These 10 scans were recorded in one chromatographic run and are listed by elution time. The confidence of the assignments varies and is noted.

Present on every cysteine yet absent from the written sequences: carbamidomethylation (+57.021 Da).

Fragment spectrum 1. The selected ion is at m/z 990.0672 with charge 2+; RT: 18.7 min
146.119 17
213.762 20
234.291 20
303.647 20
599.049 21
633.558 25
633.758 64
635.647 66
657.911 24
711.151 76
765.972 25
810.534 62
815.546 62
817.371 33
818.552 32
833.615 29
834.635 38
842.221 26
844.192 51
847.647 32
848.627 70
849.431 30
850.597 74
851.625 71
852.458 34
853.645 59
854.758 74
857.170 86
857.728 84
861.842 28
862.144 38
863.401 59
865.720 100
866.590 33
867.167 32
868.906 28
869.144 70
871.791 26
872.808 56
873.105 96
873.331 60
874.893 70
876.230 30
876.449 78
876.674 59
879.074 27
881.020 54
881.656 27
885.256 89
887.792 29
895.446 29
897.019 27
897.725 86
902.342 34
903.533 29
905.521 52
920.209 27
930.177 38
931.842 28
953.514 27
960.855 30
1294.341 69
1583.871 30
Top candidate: no confident match

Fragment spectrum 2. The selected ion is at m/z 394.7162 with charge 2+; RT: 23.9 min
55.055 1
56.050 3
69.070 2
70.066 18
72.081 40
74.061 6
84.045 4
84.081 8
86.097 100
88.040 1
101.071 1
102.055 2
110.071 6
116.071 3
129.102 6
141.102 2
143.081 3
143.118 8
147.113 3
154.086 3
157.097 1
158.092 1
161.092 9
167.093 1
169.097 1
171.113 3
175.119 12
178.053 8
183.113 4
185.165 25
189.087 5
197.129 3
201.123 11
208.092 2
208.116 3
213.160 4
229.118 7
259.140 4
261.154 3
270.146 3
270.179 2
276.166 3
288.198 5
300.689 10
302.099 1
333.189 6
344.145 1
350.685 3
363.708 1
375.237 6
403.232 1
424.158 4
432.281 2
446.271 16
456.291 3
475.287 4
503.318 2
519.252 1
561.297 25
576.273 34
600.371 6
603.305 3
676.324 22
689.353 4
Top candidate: VLGADSAR
Assignment confidence: low
Assigned peaks: 86.097: imm. L/I | 72.081: imm. V | 576.273: y6 | 185.165: a2 | 175.119: y1 | 143.118: internal LG-28 | 333.189: y3 | 213.160: b2 | 689.353: y7 | 171.113: internal LG | 270.179: b3 | 158.092: y1-17 | 519.252: y5 | 88.040: imm. D
Looks chimeric with: IDDAVTR, 2+, precursor 395.21. Ions: 229.118: b2 | 276.166: y2 | 344.145: b3 | 375.237: y3 | 446.271: y4 | 561.297: y5 | 676.324: y6

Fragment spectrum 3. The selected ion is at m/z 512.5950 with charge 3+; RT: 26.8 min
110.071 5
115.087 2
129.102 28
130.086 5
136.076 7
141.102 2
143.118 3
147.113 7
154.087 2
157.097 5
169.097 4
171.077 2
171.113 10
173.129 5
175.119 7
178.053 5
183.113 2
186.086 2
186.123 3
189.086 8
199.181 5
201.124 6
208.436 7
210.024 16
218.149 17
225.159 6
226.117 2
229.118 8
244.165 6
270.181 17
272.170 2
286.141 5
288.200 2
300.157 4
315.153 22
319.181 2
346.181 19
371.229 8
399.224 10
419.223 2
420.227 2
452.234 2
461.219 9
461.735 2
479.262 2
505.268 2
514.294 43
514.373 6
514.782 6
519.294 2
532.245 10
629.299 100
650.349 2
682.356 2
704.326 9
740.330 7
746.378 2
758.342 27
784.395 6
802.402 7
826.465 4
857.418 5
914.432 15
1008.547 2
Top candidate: no confident match

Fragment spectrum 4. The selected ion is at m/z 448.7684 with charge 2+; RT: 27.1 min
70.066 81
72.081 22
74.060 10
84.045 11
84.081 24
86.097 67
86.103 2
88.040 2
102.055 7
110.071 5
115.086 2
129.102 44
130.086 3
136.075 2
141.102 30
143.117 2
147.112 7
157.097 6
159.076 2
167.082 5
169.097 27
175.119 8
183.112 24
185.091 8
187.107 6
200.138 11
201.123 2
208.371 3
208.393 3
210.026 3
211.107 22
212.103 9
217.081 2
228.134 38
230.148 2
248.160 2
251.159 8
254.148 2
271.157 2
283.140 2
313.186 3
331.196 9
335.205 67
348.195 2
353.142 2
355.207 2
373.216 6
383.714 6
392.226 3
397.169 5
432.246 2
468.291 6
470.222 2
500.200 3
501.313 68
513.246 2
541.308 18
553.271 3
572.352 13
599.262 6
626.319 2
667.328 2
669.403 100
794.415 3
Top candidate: LNPAPTRK
Assignment confidence: moderate
Assigned peaks: 669.403: y6 | 70.066: imm. P | 501.313: y4 | 86.097: imm. L/I | 335.205: y6^2 | 129.102: y1-18 | 228.134: b2 | 141.102: internal PA-28 | 169.097: internal PA | 84.081: imm. K-17 | 211.107: b2-17 | 572.352: y5 | 200.138: a2 | 74.060: imm. T | 212.103: internal NP | 251.159: y4^2 | 147.112: y1 | 383.714: y7-17^2 | 130.086: y1-17 | 392.226: y7^2 | 283.140: internal NPA | 355.207: internal PTR

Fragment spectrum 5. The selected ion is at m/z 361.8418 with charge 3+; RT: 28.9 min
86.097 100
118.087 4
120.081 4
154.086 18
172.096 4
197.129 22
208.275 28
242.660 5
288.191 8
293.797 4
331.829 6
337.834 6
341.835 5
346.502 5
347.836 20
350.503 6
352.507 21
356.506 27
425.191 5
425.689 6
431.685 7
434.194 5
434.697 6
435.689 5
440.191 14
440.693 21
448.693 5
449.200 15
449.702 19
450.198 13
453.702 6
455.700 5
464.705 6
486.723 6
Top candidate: unidentified

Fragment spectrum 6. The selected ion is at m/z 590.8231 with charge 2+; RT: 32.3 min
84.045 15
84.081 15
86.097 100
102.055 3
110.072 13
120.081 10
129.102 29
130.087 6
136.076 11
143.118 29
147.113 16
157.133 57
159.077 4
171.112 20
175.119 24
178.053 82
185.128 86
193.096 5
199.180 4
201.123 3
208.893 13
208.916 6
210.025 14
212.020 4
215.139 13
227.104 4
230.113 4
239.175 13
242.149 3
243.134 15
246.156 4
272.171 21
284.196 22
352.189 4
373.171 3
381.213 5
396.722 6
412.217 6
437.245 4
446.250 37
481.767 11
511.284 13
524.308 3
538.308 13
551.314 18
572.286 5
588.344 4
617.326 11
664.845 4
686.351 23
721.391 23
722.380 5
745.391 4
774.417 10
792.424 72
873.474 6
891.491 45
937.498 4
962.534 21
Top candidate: unidentified

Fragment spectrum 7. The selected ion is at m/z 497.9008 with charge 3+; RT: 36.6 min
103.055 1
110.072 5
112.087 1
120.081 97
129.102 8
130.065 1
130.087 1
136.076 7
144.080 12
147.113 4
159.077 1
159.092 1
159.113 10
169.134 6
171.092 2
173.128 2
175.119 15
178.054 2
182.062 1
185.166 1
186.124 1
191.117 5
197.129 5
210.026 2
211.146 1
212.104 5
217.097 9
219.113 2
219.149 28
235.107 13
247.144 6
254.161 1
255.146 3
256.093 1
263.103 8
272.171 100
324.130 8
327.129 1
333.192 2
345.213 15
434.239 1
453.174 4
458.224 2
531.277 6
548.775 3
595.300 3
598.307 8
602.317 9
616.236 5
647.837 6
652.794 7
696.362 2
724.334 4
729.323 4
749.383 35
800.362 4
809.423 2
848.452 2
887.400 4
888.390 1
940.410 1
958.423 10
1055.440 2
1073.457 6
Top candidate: FDGTALYEHADPR
Assignment confidence: moderate
Assigned peaks: 272.171: y2 | 120.081: imm. F | 175.119: y1 | 235.107: a2 | 263.103: b2 | 324.130: internal HAD | 136.076: imm. Y | 110.072: imm. H | 453.174: internal EHAD | 887.400: y7 | 724.334: y6 | 595.300: y5 | 255.146: y2-17 | 254.161: y2-18 | 112.087: imm. R-17 | 159.077: internal GT
Looks chimeric with: FVFAGEPTK, 2+, precursor 498.26. Ions: 147.113: y1 | 247.144: b2 | 345.213: y3 | 531.277: y5 | 602.317: y6 | 749.383: y7 | 848.452: y8

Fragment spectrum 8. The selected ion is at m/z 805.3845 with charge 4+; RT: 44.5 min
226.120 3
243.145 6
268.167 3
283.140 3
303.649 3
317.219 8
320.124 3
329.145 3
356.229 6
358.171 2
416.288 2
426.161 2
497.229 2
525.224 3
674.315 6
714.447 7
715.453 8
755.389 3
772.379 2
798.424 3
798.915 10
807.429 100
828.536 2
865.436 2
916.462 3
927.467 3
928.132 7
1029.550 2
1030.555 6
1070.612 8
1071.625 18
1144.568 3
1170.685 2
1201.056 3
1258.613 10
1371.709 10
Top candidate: unidentified

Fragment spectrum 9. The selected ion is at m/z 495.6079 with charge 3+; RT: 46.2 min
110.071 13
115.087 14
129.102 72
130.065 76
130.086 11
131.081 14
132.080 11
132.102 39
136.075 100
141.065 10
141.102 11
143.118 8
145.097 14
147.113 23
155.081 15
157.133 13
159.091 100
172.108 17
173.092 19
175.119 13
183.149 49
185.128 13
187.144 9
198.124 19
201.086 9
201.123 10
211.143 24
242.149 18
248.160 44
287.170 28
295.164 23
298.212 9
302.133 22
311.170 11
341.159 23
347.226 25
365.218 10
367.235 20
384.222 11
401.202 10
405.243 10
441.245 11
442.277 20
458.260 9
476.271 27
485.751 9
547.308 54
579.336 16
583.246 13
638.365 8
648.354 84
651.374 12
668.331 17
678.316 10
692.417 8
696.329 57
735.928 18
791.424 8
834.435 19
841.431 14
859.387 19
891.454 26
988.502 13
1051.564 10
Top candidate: none found

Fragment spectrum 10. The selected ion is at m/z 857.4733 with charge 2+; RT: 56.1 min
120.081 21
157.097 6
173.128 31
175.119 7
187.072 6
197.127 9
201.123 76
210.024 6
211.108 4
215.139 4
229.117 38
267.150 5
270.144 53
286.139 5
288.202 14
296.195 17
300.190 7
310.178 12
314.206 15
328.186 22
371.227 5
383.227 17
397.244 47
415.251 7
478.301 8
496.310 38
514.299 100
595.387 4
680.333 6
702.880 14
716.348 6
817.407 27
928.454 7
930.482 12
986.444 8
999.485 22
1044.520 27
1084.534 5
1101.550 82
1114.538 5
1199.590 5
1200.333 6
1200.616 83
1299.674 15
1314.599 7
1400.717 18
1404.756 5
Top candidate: unknown

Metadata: The sample under study is from Amycolatopsis mediterranei S699. Proteins were cut into peptides with trypsin. Note that the instrument was Q Exactive.